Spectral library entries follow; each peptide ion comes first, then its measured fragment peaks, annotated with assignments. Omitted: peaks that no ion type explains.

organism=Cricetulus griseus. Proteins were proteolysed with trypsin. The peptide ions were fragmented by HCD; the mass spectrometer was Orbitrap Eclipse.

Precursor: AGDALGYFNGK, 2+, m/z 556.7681
120.081; 36 immonium F
129.065; 16 b2
129.102; 46 y1-H2O
136.076; 16 immonium Y
147.113; 25 y1
204.133; 14 y2
244.092; 71 b3
287.136; 25 a4
315.130; 30 b4
318.177; 23 y3
465.247; 20 y4
685.321; 100 y6
798.425; 45 y7
869.446; 16 y8
Probability correct: 99%

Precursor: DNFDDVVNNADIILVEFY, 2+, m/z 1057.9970
182.081; 94 y1
185.165; 20 int. LV-CO
201.122; 14 int. DI-CO
213.160; 28 int. LV
229.118; 29 int. DI
230.077; 29 b2
249.124; 43 int. EF-CO
259.107; 15 int. EF-H2O
277.117; 29 int. EF
329.149; 100 y2
342.203; 36 int. DII
377.148; 15 b3
440.183; 14 y3-H2O
492.173; 20 b4
607.201; 27 b5
670.336; 11 y5
688.257; 11 b6-H2O
689.245; 28 b6-NH3
706.266; 34 b6
788.311; 16 b7-NH3
805.330; 19 b7
919.385; 13 b8
1033.415; 10 b9
1104.462; 16 b10
1202.456; 14 b11-NH3
1219.482; 40 b11
1315.540; 25 b12-NH3
1332.572; 58 b12
1428.650; 15 b13-NH3
1445.653; 25 b13
Probability correct: 99%